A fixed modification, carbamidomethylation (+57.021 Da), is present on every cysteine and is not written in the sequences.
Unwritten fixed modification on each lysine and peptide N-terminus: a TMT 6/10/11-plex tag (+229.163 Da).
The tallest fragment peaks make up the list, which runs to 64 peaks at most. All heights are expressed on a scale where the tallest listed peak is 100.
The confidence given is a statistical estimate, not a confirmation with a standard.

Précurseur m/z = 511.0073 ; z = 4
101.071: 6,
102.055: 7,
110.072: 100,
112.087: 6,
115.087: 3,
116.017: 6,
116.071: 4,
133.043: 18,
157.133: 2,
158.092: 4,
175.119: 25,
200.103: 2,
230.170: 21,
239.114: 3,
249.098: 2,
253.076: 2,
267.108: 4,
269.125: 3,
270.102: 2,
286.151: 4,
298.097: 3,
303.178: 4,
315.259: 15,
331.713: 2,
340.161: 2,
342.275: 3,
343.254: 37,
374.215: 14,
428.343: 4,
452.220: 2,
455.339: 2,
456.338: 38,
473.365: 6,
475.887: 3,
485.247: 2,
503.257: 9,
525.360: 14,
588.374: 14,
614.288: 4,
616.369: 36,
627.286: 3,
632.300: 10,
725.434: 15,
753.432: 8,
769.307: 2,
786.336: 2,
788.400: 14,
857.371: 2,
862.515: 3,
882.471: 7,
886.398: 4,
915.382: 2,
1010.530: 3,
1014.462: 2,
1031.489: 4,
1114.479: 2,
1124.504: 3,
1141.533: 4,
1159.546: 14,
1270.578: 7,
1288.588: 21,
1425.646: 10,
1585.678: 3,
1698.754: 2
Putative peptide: ILCHEQQDREEAQR
Confidence: almost certain
Modifications: only the fixed ones | Formula: C80[13C]4H138N27[15N]O29S | Mass error: -0.4 ppm | Share of listed intensity explained: 88% | Bonds covered: 13 of 13 | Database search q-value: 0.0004 | Protein match: Serine/threonine-protein kinase 16 (STK16, O75716) | Neutral mass: 2040.000 Da
Fragment annotation: 101.071 Imm-Q | 102.055 Imm-E | 110.072 Imm-H | 112.087 Imm-R-17 | 133.043 Imm-C(cam) | 158.092 y1-17 | 175.119 y1 | 200.103 int. AQ | 230.170 tag ion | 239.114 int. HE-28 | 249.098 int. HE-18 | 267.108 int. HE | 270.102 int. CH-28 | 286.151 y2-17 | 298.097 int. CH | 303.178 y2 | 315.259 a1 | 343.254 b1 | 374.215 y3 | 428.343 a2 | 452.220 y7^2+ | 456.338 b2 | 475.887 y11^3+ | 485.247 y4-18 | 503.257 y4 | 588.374 a3 | 614.288 y5-18 | 616.369 b3 | 632.300 y5 | 725.434 a4 | 753.432 b4 | 788.400 y6 | 882.471 b5 | 886.398 y7-17 | 1010.530 b6 | 1014.462 y8-17 | 1031.489 y8 | 1141.533 y9-18 | 1159.546 y9 | 1270.578 y10-18 | 1288.588 y10 | 1425.646 y11 | 1585.678 y12 | 1698.754 y13

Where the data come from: Taxon: Homo sapiens. Kinobeads competition pull-down with PARP inhibitors (olaparib, talazoparib, niraparib) in a lysate mix of human cell lines and placenta, in a 9-point dose-response with TMT quantification. The aim is to find kinase off-targets of each inhibitor. The sample: material: lysate mix of HEK293, K-562, HepG2 cells and placenta; method: kinobeads pull-down, TMT labelled. Digestion of the proteins employed trypsin.